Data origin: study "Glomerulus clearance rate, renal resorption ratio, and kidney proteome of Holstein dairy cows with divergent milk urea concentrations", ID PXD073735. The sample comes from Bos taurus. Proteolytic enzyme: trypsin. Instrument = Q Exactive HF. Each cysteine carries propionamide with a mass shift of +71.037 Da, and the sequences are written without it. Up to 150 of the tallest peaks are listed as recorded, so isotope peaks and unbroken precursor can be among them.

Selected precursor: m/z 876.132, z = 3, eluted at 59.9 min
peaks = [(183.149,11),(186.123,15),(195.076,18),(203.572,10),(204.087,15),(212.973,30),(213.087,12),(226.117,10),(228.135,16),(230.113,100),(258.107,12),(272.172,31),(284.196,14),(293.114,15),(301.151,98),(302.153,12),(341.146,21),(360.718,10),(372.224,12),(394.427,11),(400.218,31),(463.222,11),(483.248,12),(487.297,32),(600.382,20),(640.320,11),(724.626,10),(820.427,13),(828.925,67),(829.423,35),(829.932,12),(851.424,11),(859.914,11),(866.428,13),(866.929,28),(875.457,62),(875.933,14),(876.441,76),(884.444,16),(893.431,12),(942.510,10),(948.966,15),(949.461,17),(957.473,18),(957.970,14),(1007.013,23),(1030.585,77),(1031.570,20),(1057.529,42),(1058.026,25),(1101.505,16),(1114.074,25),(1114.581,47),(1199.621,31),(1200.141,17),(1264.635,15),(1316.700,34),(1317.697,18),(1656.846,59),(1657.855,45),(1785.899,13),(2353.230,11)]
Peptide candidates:
- TQAVLTVQEPQDGTQPWFISKPR (0.90)
Mods: none
Source protein: Myosin light chain kinase, smooth muscle (MYLK, A0AAA9SPU5)
Location: 722-744
Protein's organism: Bos taurus
Precursor neutral mass: 2625.374 Da
Fragment assignments:
213.087: b2-NH3
226.117: int(PQ)
228.135: int(VQ)
230.113: b2
258.107: int(QE)
272.172: y2
284.196: int(AVL)
301.151: b3
302.153: b3 13C
341.146: int(PQD)
372.224: a4
400.218: b4
487.297: y4
600.382: y5
828.925: y14(2+)
829.423: y14(2+) 13C
829.932: y14(2+) 13C2
884.444: y15-H2O(2+)
948.966: y16-NH3(2+)
949.461: y16-NH3(2+) 13C
957.473: y16(2+)
957.970: y16(2+) 13C
1007.013: y17(2+)
1030.585: y8
1057.529: y18(2+)
1058.026: y18(2+) 13C
1114.074: y19(2+)
1114.581: y19(2+) 13C
1316.700: y11
1317.697: y11 13C
1656.846: y14
1657.855: y14 13C
1785.899: y15